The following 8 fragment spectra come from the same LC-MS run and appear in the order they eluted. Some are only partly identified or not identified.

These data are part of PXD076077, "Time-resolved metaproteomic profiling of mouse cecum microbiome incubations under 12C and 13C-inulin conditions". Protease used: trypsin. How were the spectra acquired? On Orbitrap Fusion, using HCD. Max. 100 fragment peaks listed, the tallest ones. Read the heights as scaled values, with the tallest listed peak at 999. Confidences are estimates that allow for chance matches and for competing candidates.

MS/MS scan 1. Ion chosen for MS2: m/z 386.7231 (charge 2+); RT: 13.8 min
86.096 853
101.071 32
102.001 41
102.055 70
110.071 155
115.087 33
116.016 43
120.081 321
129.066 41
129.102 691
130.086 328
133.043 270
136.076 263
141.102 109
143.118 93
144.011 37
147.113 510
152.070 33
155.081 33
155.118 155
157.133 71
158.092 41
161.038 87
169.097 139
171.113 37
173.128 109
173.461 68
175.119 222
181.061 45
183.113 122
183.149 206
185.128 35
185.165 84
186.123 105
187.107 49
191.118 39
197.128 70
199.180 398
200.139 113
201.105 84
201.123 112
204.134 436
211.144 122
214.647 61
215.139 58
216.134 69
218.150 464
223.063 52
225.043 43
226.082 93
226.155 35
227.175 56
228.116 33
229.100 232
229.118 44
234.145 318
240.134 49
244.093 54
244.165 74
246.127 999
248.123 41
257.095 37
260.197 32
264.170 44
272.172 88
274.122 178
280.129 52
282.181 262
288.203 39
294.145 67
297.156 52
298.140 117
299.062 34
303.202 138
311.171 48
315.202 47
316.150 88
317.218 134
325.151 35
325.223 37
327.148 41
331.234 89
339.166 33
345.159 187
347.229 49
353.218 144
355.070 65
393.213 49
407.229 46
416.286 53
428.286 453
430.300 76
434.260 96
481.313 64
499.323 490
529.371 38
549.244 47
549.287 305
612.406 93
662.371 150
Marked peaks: y1+ at 147.11, y2+ at 218.15, y3+ at 331.23, y4+ at 428.29, y4++ at 214.65, y5+ at 499.32, y6+ at 612.41, b2+ at 274.12, b3+ at 345.16, y1-H2O+ at 129.10, y1-NH3+ at 130.09, y2-H2O+ at 200.14, y2-NH3+ at 201.12, b3-H2O+ at 327.15, a1+ at 133.04, a2+ at 246.13, int. LAP at 282.18, int. APLA at 353.22, L/I immonium at 86.10
Leading candidate: C(cam)LAPLAK
Probability correct: 80%
Alternatives: C(cam)LAPIAK (10%)
These differ only by I and L, which have the same mass.

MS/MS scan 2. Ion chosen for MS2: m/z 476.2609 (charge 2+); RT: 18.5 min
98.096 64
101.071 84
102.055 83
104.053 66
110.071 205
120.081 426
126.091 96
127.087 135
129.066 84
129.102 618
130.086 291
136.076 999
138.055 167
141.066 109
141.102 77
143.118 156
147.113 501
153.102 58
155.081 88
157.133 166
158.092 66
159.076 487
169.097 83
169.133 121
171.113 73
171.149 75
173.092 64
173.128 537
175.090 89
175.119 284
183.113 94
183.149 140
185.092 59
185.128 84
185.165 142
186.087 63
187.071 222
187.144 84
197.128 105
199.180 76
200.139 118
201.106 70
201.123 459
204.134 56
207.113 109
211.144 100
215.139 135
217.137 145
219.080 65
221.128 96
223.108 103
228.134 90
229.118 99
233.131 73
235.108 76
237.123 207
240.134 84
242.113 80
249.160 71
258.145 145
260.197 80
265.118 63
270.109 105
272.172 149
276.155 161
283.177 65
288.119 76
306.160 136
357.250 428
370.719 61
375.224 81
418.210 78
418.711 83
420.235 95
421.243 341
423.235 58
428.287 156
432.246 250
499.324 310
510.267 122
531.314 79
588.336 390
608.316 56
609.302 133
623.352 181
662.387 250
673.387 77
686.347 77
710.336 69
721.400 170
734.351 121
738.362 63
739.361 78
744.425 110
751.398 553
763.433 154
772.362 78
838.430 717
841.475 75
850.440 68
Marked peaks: y1+ at 147.11, y2+ at 276.16, y3+ at 375.22, y4+ at 432.25, y5+ at 531.31, y6+ at 588.34, y7+ at 751.40, y8+ at 838.43, b2+ at 201.12, y1-H2O+ at 129.10, y1-NH3+ at 130.09, y2-H2O+ at 258.15, b2-H2O+ at 183.11, a2+ at 173.13, E immonium at 102.06, Y immonium at 136.08
Leading candidate: ISYGVGVEK
Probability correct: 95%
Mass error: -0.1 ppm; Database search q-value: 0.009

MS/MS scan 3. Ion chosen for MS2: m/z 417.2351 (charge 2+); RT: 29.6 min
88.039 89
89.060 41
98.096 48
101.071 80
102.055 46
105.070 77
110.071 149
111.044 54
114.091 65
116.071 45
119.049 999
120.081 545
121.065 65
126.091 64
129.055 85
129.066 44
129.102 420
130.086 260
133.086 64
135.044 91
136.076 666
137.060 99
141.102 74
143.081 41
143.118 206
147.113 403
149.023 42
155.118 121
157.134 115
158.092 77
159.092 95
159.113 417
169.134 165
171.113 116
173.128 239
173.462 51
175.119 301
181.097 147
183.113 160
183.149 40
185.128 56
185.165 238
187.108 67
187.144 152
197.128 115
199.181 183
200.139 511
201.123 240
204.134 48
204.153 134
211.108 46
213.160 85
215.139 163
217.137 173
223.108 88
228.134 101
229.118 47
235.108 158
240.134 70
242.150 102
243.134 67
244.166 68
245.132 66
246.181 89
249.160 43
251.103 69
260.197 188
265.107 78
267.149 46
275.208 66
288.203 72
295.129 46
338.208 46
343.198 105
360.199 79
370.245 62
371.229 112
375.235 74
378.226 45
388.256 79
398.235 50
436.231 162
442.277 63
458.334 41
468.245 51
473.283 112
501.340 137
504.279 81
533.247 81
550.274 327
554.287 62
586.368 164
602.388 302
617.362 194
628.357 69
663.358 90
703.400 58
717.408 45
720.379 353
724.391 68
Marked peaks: y1+ at 175.12, y4+ at 436.23, y5+ at 550.27, y6+ at 663.36, y7+ at 720.38, b2+ at 171.11, b4+ at 398.24, y1-NH3+ at 158.09, y5-NH3+ at 533.25, a2+ at 143.12, a4+ at 370.25, F immonium at 120.08
Leading candidate: IGINGFGR
Probability correct: 75%
Alternatives: other (25%)

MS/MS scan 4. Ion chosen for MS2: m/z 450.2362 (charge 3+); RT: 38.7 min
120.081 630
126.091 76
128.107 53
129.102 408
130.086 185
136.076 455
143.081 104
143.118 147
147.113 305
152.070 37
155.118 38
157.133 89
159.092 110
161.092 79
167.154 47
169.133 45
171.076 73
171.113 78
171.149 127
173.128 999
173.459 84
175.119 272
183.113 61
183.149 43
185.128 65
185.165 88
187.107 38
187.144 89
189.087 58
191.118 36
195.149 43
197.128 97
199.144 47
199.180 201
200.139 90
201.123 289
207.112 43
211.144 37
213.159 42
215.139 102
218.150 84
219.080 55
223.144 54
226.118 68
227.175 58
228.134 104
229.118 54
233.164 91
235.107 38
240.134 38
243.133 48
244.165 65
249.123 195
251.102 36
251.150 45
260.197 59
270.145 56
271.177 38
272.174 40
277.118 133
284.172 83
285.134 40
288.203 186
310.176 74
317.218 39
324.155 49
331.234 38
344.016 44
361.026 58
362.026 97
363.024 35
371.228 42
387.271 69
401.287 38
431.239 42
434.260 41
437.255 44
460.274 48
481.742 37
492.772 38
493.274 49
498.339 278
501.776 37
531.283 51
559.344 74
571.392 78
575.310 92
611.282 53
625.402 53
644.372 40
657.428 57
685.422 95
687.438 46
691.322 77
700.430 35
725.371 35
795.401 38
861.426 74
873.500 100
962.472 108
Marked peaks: nothing assigned
Leading candidate: unidentified
Several fragments fit a peptide of similar m/z: SLFEADKVELAK [z=3] - y1+ at 147.11, b2+ at 201.12, y2+ at 218.15, y3+ at 331.23, y4+ at 460.27, y5+ at 559.34, y6+ at 687.44, y8+ at 873.50

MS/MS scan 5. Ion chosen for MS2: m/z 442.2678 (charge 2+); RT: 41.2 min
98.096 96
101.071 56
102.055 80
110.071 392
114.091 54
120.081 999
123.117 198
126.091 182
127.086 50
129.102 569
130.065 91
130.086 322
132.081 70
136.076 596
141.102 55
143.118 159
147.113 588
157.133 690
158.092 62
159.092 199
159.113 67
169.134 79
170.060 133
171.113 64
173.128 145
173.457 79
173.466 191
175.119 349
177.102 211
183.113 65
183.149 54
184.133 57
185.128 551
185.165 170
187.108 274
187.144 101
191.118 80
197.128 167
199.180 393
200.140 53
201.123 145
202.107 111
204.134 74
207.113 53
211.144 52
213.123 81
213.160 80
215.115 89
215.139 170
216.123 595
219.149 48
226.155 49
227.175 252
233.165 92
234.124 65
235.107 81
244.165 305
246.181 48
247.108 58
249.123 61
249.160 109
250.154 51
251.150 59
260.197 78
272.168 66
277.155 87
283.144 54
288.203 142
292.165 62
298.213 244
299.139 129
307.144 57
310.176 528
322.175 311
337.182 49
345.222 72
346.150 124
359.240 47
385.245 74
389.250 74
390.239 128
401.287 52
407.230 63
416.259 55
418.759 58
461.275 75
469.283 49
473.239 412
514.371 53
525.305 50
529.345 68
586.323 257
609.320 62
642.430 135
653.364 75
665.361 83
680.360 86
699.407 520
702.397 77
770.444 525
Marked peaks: y1+ at 147.11, y2+ at 310.18, y3+ at 473.24, y4+ at 586.32, y5+ at 699.41, y6+ at 770.44, b2+ at 185.13, b3+ at 298.21, y1-H2O+ at 129.10, y1-NH3+ at 130.09, y2-H2O+ at 292.17, a2+ at 157.13, int. LLY at 390.24, int. ALLY at 461.28, Y immonium at 136.08
Leading candidate: IALLYYK
Probability correct: 90%
Mass error: -0.5 ppm; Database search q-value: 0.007

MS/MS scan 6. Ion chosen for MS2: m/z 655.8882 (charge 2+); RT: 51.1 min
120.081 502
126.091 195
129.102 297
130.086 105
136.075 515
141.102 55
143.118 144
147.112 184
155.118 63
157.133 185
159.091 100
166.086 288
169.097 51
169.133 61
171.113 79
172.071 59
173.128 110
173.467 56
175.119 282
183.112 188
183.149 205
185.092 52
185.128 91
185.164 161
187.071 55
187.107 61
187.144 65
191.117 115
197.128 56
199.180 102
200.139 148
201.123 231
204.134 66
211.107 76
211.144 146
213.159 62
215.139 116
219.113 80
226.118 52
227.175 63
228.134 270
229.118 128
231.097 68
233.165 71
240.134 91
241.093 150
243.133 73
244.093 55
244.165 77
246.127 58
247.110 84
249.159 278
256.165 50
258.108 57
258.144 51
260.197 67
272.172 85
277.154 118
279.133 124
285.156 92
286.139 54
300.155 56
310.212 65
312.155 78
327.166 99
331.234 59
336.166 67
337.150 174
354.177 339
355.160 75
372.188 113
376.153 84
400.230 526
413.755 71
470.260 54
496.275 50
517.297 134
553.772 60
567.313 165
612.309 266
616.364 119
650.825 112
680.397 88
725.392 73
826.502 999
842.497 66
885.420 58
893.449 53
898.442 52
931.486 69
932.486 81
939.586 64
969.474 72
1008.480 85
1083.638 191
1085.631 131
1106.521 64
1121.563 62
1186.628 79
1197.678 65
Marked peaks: y1+ at 147.11, y2+ at 260.20, y3+ at 331.23, y6+ at 616.36, y8+ at 826.50, y8++ at 413.76, y11+ at 1083.64, b2+ at 228.13, y1-H2O+ at 129.10, y1-NH3+ at 130.09, b2-NH3+ at 211.11, a2+ at 200.14
Leading candidate: QVSVAPLIGDAIK
Probability correct: 75%
Alternatives: other (25%)

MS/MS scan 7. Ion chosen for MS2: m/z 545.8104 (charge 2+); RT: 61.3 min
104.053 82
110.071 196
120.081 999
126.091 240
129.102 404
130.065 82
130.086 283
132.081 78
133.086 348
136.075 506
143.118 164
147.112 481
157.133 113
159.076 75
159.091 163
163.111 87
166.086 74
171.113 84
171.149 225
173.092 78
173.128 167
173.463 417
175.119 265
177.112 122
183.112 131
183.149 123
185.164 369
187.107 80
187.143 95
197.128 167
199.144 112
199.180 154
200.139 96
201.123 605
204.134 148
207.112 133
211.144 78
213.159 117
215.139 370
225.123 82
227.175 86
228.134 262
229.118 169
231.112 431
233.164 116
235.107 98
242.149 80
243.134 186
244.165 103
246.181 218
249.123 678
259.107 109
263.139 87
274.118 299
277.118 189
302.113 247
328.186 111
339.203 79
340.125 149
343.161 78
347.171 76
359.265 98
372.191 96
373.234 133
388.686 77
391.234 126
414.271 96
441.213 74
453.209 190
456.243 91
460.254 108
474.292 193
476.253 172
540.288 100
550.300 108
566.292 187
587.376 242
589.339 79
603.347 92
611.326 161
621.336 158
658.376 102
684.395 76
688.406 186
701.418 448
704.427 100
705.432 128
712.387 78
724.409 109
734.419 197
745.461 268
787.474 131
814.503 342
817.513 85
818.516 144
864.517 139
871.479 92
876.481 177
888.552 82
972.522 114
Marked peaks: y1+ at 147.11, y2+ at 246.18, y3+ at 359.27, y4+ at 474.29, y5+ at 587.38, y6+ at 701.42, y7+ at 814.50, b2+ at 277.12, y1-H2O+ at 129.10, y1-NH3+ at 130.09, y6-NH3+ at 684.40, b2-H2O+ at 259.11, b3-H2O+ at 372.19, a2+ at 249.12, int. DIV at 328.19, int. NLD at 343.16, int. LNLD at 456.24, F immonium at 120.08
Leading candidate: EFLNLDIVK
Probability correct: 50%
Alternatives: EFLNLDLVK (50%)
These differ only by I and L, which have the same mass.

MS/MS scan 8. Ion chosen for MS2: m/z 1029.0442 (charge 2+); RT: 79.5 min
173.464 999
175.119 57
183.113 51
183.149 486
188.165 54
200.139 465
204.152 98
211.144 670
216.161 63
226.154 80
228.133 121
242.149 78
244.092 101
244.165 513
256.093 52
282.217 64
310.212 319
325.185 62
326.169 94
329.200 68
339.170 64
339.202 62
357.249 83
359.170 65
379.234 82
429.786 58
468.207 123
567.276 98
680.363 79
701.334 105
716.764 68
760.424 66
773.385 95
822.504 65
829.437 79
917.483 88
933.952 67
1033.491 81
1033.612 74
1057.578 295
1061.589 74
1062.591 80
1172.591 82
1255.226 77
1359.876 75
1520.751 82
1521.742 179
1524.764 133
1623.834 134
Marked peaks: y2+ at 244.17, y3+ at 357.25, y9+ at 1057.58, y10+ at 1172.59, y13+ at 1520.75, b2+ at 228.13, b3+ at 325.19, y2-H2O+ at 226.15, a2+ at 200.14, int. PLV at 310.21, int. DIP at 326.17, int. PMLMLD at 701.33
Leading candidate: NIPLVSFNDPMLMLDIPK
Probability correct: 90%
Mass error: +0.1 ppm; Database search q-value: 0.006